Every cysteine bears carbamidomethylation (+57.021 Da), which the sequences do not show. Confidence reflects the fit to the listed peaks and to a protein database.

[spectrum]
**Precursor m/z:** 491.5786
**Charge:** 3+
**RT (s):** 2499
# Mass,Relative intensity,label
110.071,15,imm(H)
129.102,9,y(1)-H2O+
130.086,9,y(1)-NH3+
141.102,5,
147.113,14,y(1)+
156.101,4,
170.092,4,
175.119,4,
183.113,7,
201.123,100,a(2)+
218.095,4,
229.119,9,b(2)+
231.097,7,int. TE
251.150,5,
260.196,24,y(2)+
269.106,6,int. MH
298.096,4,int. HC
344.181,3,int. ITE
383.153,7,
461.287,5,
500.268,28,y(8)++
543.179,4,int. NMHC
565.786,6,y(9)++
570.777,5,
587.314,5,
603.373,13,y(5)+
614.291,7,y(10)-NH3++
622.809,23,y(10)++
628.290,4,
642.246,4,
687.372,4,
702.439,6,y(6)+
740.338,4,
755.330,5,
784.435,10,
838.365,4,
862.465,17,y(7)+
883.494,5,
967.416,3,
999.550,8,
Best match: DLNMHCVITEIK (very high)
Monoisotopic mass: 1471.7163 Da
Precursor error: -1.6 ppm
Matched intensity: 74%
Precursor neutral mass: 1471.714 Da

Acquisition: Fragmentation mode: HCD. No biological sample was used; the peptides were synthesised.